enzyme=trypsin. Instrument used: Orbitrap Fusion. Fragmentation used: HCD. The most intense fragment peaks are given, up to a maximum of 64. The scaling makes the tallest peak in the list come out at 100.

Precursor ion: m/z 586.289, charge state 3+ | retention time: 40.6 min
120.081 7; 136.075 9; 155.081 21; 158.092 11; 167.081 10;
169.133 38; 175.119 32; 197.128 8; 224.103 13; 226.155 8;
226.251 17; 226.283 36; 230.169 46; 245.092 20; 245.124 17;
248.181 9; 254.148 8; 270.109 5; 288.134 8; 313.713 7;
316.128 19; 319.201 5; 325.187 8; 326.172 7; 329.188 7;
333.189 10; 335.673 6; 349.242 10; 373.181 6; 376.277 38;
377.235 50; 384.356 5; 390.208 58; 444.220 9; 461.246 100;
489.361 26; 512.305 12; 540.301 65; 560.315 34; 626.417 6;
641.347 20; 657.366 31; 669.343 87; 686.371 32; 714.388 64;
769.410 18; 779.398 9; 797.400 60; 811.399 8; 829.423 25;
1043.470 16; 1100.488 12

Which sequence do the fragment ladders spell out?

Precursor m/z 586.289 at 3+ works out to 1755.845 Da neutral mass.

Series: y; read from: C-terminus; start: water plus a proton (19.018):
y1 175.119: +156.101 = R
y3 333.189: +158.070 = a gap that may be A + S, or G + T (this step gives no order)
y4 390.208: +57.019 = G
y5 461.246: +71.038 = A
y6 560.315: +99.069 = V
y7 657.366: +97.051 = P
y8 714.388: +57.022 = G
Remaining mass between the last y ion and MH+: 1042.46 = a stretch of undetermined residues

Series: b; read from: N-terminus; start: a proton (1.007):
b1 377.235: +376.228 = F with the terminal +229.16
b2 540.301: +163.066 = Y
b3 669.343: +129.042 = E
b4 797.400: +128.057 = Q
b6 1043.470: +246.070 = a gap that may be D + M (this step gives no order)
b7 1100.488: +57.018 = G

From these steps alone: (tmt)-FYEQ<gap 246.070>GPVAG<gap 158.070>R.

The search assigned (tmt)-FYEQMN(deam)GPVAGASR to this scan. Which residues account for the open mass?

246.070: MN(deam), 246.067 by calculation
158.070: AS, 158.069 by calculation
The whole peptide comes to 1755.845 Da, against 1755.845 measured.

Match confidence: 99%
Fragment annotation:
175.119 y1
333.189 y3
390.208 y4
461.246 y5
560.315 y6
657.366 y7
329.188 y7++
714.388 y8
377.235 b1
540.301 b2
669.343 b3
797.400 b4
1043.470 b6
1100.488 b7
158.092 y1-NH3
245.124 y2-NH3
373.181 y4-NH3
444.220 y5-NH3
811.399 y9-H2O
779.398 b4-H2O
349.242 a1
512.305 a2
641.347 a3
769.410 a4
155.081 GP internal
169.133 PV-CO internal
197.128 PV internal
254.148 GPV internal
270.109 N(deam)GP internal
325.187 GPVA internal
120.081 immonium F
136.075 immonium Y
230.169 cleaved tag